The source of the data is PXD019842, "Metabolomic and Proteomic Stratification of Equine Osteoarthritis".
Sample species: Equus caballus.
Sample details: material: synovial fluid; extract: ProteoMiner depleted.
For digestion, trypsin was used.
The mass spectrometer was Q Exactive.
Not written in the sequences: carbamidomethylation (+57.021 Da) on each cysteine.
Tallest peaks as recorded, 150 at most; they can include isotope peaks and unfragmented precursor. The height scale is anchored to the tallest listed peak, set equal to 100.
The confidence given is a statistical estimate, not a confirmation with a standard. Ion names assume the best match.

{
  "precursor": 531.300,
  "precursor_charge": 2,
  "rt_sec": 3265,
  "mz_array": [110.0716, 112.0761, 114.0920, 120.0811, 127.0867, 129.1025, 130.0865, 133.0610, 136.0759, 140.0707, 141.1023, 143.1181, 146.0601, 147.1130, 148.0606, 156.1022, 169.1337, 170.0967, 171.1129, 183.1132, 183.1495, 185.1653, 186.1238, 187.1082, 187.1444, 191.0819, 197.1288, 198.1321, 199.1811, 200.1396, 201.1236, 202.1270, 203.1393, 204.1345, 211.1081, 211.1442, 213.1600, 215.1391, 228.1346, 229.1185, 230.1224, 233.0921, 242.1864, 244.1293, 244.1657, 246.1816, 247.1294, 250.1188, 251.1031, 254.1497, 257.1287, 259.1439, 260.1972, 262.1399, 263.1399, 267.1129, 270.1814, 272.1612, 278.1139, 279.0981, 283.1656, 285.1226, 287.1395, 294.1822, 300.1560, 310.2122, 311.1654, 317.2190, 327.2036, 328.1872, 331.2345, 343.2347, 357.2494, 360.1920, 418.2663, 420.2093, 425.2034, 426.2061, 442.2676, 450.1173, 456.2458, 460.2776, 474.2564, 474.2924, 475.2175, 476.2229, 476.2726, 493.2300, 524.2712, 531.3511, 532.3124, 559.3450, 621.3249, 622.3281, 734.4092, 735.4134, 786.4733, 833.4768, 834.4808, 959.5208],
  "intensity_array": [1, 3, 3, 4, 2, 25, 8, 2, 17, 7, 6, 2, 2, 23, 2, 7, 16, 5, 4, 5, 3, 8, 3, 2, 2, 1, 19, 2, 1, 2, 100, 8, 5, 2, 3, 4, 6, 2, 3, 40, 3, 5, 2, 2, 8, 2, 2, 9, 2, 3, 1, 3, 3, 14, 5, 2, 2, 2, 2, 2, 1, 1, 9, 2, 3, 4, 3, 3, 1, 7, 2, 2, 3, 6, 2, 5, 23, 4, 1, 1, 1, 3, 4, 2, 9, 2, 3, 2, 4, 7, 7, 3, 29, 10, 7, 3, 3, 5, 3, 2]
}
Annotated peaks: 147.11 y1+, 262.14 y2+, 425.20 y3+, 524.27 y4+, 621.32 y5+, 311.17 y5++, 734.41 y6+, 833.48 y7+, 229.12 b2+, 328.19 b3+, 129.10 y1-H2O+, 130.09 y1-NH3+, 244.13 y2-H2O+, 211.11 b2-H2O+, 201.12 a2+, 169.13 internal PV-CO, 183.15 internal LP-CO, 185.17 internal IV-CO, 197.13 internal PV, 211.14 internal LP, 213.16 internal IV, 251.10 internal YD-CO, 263.14 internal VY, 279.10 internal YD, 310.21 internal VLP, 360.19 internal PVY, 475.22 internal PVYD, 136.08 immonium Y, 198.13 internal PV isotope, 202.13 a2+ isotope, 230.12 b2+ isotope, 426.21 y3+ isotope, 476.22 internal PVYD isotope, 622.33 y5+ isotope, 735.41 y6+ isotope, 834.48 y7+ isotope
ID: DIVLPVYDK
How sure: almost certain
Other possibilities: none found
Mods: none | Formula: C50H80N10O15 | Theoretical neutral mass: 1060.5805 Da | From protein: Apolipoprotein B (APOB, A0A3Q2HRX3) | Residues: 3666-3674 | Organism: Equus caballus
Another precursor seems to contribute: NYNLVEALK (2+, m/z 532.29): 260.20 y2+, 278.11 b2+, 331.23 y3+, 460.28 y4+, 559.35 y5+, 786.47 y7+